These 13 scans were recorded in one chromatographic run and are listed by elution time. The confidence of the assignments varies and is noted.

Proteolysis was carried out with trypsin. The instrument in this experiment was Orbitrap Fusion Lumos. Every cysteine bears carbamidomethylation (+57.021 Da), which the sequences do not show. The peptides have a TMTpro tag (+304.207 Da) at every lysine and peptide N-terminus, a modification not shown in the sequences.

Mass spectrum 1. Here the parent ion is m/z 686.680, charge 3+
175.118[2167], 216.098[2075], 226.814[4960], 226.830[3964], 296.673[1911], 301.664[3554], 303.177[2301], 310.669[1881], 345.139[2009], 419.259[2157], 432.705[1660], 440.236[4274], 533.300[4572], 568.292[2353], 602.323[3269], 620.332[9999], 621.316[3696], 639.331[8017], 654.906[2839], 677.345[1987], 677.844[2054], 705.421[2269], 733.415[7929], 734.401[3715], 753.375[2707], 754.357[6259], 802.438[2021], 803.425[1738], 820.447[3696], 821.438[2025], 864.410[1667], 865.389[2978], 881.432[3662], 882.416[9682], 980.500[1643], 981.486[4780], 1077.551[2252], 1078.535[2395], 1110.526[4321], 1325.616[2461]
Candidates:
#1 NNSLSQEVQN(deam)AQHQR, probable
#2 NNSLSQEVQ(deam)NAQHQR, unlikely
The doubt is over which residue is modified.
Modifications: deamidation on N10
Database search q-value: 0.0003
Observed mass: 2057.018 Da
Peak assignments, taking the likeliest candidate:
m/z 175.118: y1+
m/z 216.098: int(SQ)
m/z 303.177: y2+
m/z 345.139: int(SQE)
m/z 419.259: b1+
m/z 440.236: y3+
m/z 533.300: b2+
m/z 568.292: y4+
m/z 602.323: b3-H2O+
m/z 620.332: b3+
m/z 639.331: y5+
m/z 705.421: a4+
m/z 733.415: b4+
m/z 754.357: y6+
m/z 802.438: b5-H2O+
m/z 803.425: b5-NH3+
m/z 820.447: b5+
m/z 865.389: y7-NH3+
m/z 882.416: y7+
m/z 981.486: y8+
m/z 1077.551: b7+
m/z 1110.526: y9+
m/z 1325.616: y11+

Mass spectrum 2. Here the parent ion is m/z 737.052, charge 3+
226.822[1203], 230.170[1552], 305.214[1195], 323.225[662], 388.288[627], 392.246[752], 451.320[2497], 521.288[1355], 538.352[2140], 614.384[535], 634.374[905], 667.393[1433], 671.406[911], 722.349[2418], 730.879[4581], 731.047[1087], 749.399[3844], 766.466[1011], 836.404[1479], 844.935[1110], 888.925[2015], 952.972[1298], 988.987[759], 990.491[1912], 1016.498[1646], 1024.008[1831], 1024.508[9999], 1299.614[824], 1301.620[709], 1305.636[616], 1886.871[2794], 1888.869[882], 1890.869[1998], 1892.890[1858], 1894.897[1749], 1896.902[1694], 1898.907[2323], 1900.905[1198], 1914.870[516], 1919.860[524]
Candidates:
#1 SELDNGTVTAEVESK and a sodium ion in place of a proton (+21.982 Da), position not fixed by the fragments, probable
Protein match: Major outer membrane protein (Bd0427, Q6MQN4)
Location: 176-190
Observed mass: 2208.134 Da
Peak assignments:
m/z 305.214: cleaved tag
m/z 392.246: b1+
m/z 451.320: y1+
m/z 521.288: b2+
m/z 538.352: y2+
m/z 634.374: b3+
m/z 667.393: y3+
m/z 730.879: y11++
m/z 731.047: precursor-H2O+++
m/z 749.399: b4+
m/z 766.466: y4+
m/z 844.935: y13++

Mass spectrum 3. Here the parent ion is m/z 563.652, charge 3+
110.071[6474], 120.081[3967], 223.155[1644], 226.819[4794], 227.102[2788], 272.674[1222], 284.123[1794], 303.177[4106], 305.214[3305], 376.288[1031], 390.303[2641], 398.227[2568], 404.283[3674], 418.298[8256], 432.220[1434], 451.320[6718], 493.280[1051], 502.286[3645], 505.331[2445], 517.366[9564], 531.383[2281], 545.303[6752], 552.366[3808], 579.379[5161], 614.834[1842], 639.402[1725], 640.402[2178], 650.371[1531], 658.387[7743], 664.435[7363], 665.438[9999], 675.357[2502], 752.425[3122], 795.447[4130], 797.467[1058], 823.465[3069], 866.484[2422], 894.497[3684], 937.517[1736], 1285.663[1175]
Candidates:
#1 VTGW(kyn)AAHIIEQR, probable
Modifications: oxidation to kynurenine on W4
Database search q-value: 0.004
Observed mass: 1687.934 Da
Peak assignments:
m/z 110.071: imm. H
m/z 303.177: y2+
m/z 305.214: cleaved tag
m/z 376.288: a1+
m/z 398.227: y6++
m/z 404.283: b1+
m/z 432.220: y3+
m/z 493.280: int(HIIE)
m/z 505.331: b2+
m/z 545.303: y4+
m/z 658.387: y5+
m/z 752.425: b4+
m/z 795.447: y6+
m/z 823.465: b5+
m/z 866.484: y7+
m/z 894.497: b6+
m/z 937.517: y8+
m/z 1285.663: y11+

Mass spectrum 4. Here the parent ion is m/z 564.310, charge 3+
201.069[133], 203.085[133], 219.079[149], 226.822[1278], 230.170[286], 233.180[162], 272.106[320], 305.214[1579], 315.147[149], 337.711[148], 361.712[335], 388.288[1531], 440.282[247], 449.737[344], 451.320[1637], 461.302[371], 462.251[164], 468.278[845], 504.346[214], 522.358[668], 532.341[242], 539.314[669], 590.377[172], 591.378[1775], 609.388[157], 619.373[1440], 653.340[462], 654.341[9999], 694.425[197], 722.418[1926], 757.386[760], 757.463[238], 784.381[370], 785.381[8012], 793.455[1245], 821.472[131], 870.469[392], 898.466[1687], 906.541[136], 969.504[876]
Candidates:
#1 YADMLAMS(-h2o)AK, probable
Modifications: dehydration on S8
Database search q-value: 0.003
Observed mass: 1689.908 Da
Peak assignments:
m/z 201.069: int(MS(-h2o))
m/z 203.085: int(AM)
m/z 272.106: int(AMS(-h2o))
m/z 305.214: cleaved tag
m/z 361.712: y4++
m/z 440.282: a1+
m/z 451.320: y1+
m/z 468.278: b1+
m/z 504.346: y2-H2O+
m/z 522.358: y2+
m/z 539.314: b2+
m/z 591.378: y3+
m/z 654.341: b3+
m/z 722.418: y4+
m/z 757.386: a4+
m/z 785.381: b4+
m/z 793.455: y5+
m/z 870.469: a5+
m/z 898.466: b5+
m/z 906.541: y6+
m/z 969.504: b6+

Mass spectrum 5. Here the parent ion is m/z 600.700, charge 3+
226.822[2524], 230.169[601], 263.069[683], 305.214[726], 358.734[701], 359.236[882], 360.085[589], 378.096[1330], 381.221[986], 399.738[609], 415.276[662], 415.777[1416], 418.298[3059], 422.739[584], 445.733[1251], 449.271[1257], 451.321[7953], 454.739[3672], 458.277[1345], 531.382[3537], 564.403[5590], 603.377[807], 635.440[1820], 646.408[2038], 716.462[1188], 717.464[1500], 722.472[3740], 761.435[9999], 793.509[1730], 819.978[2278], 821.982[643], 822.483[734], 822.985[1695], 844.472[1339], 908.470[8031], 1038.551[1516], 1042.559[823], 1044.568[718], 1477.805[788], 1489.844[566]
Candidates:
#1 QVAILAVAGAEK and a sodium ion in place of a proton (+21.982 Da), position not fixed by the fragments, unlikely
#2 LWLREAYIK, unlikely
More than one peptide fits the precursor and some of the fragments.
Observed mass: 1799.078 Da
Peak assignments, taking the likeliest candidate:
m/z 305.214: cleaved tag
m/z 451.321: y1+
m/z 603.377: b3+
m/z 716.462: b4+

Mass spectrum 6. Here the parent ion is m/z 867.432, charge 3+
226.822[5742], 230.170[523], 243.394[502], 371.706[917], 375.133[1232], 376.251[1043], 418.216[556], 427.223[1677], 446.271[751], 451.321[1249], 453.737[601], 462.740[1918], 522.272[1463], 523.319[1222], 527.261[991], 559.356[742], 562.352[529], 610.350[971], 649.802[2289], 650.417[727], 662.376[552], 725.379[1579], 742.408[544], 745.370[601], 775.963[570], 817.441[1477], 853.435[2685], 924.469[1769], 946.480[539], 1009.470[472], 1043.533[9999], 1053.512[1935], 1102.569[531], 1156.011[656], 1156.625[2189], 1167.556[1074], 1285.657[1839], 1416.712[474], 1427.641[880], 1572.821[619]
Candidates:
#1 AFSDQAENM(ox)ELPEEEISLAR selected as M+1, probable
Modifications: oxidation on M9
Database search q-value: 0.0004
Protein match: Conserved two-component system, regulatory protein (Bd3366, Q6MI14)
Location: 113-132
Observed mass: 2599.274 Da (M+1 peak)
Peak assignments:
m/z 376.251: b1+
m/z 446.271: y4+
m/z 522.272: y9++
m/z 523.319: b2+
m/z 559.356: y5+
m/z 610.350: b3+
m/z 725.379: b4+
m/z 817.441: y7+
m/z 853.435: b5+
m/z 924.469: b6+
m/z 946.480: y8+
m/z 1043.533: y9+
m/z 1053.512: b7+
m/z 1156.625: y10+
m/z 1167.556: b8+
m/z 1285.657: y11+

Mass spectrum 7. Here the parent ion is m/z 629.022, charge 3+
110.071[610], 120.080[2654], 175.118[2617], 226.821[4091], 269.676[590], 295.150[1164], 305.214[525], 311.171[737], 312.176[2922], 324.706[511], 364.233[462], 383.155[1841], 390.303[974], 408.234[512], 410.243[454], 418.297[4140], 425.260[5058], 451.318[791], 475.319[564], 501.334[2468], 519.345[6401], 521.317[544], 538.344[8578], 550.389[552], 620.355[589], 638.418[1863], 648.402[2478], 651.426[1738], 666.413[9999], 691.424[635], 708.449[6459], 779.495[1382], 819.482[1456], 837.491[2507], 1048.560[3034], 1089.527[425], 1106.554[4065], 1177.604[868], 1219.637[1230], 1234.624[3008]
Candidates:
#1 ITFID(-h2o)GDEGILLHR, possible
#2 ITFIDGD(-h2o)EGILLHR, possible
The doubt is over which residue is modified.
Observed mass: 1884.044 Da
Peak assignments, taking the likeliest candidate:
m/z 110.071: imm. H
m/z 120.080: imm. F
m/z 175.118: y1+
m/z 269.676: y4++
m/z 295.150: y2-NH3+
m/z 305.214: cleaved tag
m/z 312.176: y2+
m/z 364.233: int(LLH)
m/z 383.155: int(ID(-h2o)GD)
m/z 390.303: a1+
m/z 408.234: y3-NH3+
m/z 410.243: y7-H2O++
m/z 418.297: b1+
m/z 425.260: y3+
m/z 501.334: b2-H2O+
m/z 519.345: b2+
m/z 521.317: y4-NH3+
m/z 538.344: y4+
m/z 638.418: a3+
m/z 648.402: b3-H2O+
m/z 651.426: y5+
m/z 666.413: b3+
m/z 691.424: y6-NH3+
m/z 708.449: y6+
m/z 779.495: b4+
m/z 819.482: y7-H2O+
m/z 837.491: y7+
m/z 1048.560: b7+
m/z 1089.527: y10-NH3+
m/z 1106.554: y10+
m/z 1177.604: b8+
m/z 1219.637: y11+
m/z 1234.624: b9+

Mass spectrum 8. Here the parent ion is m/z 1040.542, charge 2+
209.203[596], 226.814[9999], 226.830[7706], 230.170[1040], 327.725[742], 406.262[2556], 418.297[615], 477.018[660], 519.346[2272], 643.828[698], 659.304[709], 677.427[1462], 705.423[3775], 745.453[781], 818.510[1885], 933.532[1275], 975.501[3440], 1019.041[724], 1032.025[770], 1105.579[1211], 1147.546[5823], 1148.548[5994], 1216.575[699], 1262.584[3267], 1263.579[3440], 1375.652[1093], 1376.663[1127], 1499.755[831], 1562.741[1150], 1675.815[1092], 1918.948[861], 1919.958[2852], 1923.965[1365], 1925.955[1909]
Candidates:
#1 TLWIN(deam)GDWITGQGASR, probable
Modifications: deamidation on N5
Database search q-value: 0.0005
Observed mass: 2079.069 Da
Peak assignments:
m/z 406.262: b1+
m/z 519.346: b2+
m/z 659.304: y7-NH3+
m/z 677.427: a3+
m/z 705.423: b3+
m/z 818.510: b4+
m/z 933.532: b5+
m/z 975.501: y9+
m/z 1032.025: precursor-NH3++
m/z 1105.579: b7+
m/z 1147.546: y11+
m/z 1148.548: y11+ iso1
m/z 1262.584: y12+
m/z 1263.579: y12+ iso1
m/z 1375.652: y13+
m/z 1376.663: y13+ iso1

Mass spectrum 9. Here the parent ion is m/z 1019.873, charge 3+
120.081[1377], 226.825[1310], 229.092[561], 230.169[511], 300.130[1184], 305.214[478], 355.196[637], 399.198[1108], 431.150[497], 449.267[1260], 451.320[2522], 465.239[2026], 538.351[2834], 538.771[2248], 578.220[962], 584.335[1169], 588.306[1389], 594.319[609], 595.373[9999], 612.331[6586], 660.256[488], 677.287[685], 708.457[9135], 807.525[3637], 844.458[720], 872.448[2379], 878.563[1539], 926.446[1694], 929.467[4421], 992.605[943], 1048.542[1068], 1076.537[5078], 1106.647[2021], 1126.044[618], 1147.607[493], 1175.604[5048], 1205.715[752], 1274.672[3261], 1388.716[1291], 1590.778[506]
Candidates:
#1 GSYPYGFVVNSDNFVNNAVLGSK selected as M+1, confident
Modifications: only the fixed ones
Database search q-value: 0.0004
Protein match: DUF1585 domain-containing protein (Bd2532, Q6MK78)
Location: 506-528
Observed mass: 3056.597 Da (M+1 peak)
Peak assignments:
m/z 120.081: imm. F
m/z 229.092: int(NN)
m/z 300.130: int(NNA)
m/z 305.214: cleaved tag
m/z 399.198: int(VNNA)
m/z 431.150: int(NSDN)
m/z 449.267: b2+
m/z 451.320: y1+
m/z 538.351: y2+
m/z 584.335: a3+
m/z 594.319: b3-H2O+
m/z 595.373: y3+
m/z 612.331: b3+
m/z 708.457: y4+
m/z 807.525: y5+
m/z 872.448: b5+
m/z 878.563: y6+
m/z 929.467: b6+
m/z 992.605: y7+
m/z 1048.542: a7+
m/z 1076.537: b7+
m/z 1106.647: y8+
m/z 1147.607: a8+
m/z 1175.604: b8+
m/z 1205.715: y9+
m/z 1274.672: b9+
m/z 1388.716: b10+
m/z 1590.778: b12+

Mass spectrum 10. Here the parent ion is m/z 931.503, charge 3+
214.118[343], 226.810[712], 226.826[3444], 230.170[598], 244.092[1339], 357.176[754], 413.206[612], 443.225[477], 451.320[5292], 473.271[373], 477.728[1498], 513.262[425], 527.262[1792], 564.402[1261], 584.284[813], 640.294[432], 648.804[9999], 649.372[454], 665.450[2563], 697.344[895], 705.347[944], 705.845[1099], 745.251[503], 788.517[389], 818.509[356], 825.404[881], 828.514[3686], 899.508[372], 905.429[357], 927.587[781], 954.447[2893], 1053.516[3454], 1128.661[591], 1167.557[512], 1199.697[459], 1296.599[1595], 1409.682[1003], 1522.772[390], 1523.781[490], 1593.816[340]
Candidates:
#1 SSW(diox)QEVNELIAASNVYTIK, probable
Modifications: dioxidation on W3
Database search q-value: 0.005
Observed mass: 2791.487 Da
Peak assignments:
m/z 214.118: int(VN)
m/z 244.092: int(NE)
m/z 357.176: int(QEV)
m/z 451.320: y1+
m/z 564.402: y2+
m/z 665.450: y3+
m/z 697.344: b3+
m/z 825.404: b4+
m/z 828.514: y4+
m/z 927.587: y5+
m/z 954.447: b5+
m/z 1053.516: b6+
m/z 1128.661: y7+
m/z 1167.557: b7+
m/z 1199.697: y8+
m/z 1296.599: b8+
m/z 1409.682: b9+
m/z 1522.772: b10+
m/z 1523.781: b10+ iso1
m/z 1593.816: b11+

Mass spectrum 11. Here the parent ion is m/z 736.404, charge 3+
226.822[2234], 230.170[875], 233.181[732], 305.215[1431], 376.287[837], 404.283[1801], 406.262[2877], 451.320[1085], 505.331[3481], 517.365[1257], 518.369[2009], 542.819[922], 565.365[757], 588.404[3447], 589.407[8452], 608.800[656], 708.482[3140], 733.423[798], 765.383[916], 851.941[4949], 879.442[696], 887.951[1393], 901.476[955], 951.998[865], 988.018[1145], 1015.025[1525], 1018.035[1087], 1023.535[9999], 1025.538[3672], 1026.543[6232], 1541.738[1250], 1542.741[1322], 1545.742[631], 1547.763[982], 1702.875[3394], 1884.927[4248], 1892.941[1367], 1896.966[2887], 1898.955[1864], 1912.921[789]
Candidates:
#1 TVPMFNEALAELNK with a sodium ion in place of a proton (+21.982 Da) (unlocalised), possible
Observed mass: 2206.190 Da
Peak assignments:
m/z 305.215: cleaved tag
m/z 406.262: b1+
m/z 451.320: y1+
m/z 505.331: b2+
m/z 542.819: y7++
m/z 565.365: y2+
m/z 733.423: b4+
m/z 851.941: y12++
m/z 901.476: y13++
m/z 1702.875: y12+

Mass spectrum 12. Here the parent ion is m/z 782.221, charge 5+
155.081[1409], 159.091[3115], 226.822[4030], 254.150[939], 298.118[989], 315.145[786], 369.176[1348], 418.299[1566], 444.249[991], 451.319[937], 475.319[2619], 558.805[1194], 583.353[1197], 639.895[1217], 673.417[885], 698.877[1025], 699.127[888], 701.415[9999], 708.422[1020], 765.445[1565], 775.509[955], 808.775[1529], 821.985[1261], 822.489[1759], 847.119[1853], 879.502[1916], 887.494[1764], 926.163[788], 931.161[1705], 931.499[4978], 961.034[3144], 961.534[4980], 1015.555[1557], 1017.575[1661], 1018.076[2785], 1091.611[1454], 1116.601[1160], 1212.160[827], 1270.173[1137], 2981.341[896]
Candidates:
#1 LGPEWQTPGVN(deam)GANFIYDINHLAYRPNLK, probable
Modifications: deamidation on N11
Protein match: NADH-quinone oxidoreductase subunit I (nuoI, Q6MIR9)
Location: 129-157
Observed mass: 3906.069 Da
Peak assignments:
m/z 155.081: int(GP)
m/z 159.091: imm. W
m/z 254.150: int(PGV)
m/z 315.145: int(WQ)
m/z 369.176: int(PGVN(deam))
m/z 418.299: b1+
m/z 451.319: y1+
m/z 475.319: b2+
m/z 583.353: y7++
m/z 639.895: y8++
m/z 673.417: a4+
m/z 701.415: b4+
m/z 708.422: y9++
m/z 765.445: y10++
m/z 821.985: y11++
m/z 822.489: y11++ iso1
m/z 879.502: y12++
m/z 887.494: b5+
m/z 931.161: y22+++
m/z 931.499: y22+++ iso1
m/z 961.034: y13++
m/z 961.534: y13++ iso1
m/z 1015.555: b6+
m/z 1017.575: y14++
m/z 1018.076: y14++ iso1
m/z 1116.601: b7+
m/z 1212.160: y18++

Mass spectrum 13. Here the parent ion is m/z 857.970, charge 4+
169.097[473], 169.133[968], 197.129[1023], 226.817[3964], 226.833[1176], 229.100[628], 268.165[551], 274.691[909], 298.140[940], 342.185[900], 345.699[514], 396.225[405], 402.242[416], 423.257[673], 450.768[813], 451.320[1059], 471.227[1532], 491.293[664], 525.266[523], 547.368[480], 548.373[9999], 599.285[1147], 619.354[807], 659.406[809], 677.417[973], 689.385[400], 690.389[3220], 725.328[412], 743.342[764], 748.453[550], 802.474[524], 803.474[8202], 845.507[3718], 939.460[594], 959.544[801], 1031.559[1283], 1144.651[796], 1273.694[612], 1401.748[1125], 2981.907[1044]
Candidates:
#1 WQALPMLEQPVAAGEM(ox)SPVINPAEPK selected as M+1, likely
Observed mass: 3427.851 Da (M+1 peak)
Peak assignments:
m/z 169.097: int(PA)
m/z 169.133: int(PV-CO)
m/z 197.129: int(PV)
m/z 229.100: int(PM)
m/z 268.165: int(PVA)
m/z 274.691: y2++
m/z 298.140: int(PAE)
m/z 342.185: int(LPM)
m/z 396.225: int(QPVA)
m/z 423.257: y5++
m/z 451.320: y1+
m/z 471.227: int(PMLE)
m/z 491.293: b1+
m/z 525.266: int(PVAAGE)
m/z 548.373: y2+
m/z 599.285: int(PMLEQ)
m/z 619.354: b2+
m/z 659.406: y3-H2O+
m/z 677.417: y3+
m/z 690.389: b3+
m/z 748.453: y4+
m/z 803.474: b4+
m/z 845.507: y5+
m/z 959.544: y6+
m/z 1031.559: b6+
m/z 1144.651: b7+
m/z 1273.694: b8+
m/z 1401.748: b9+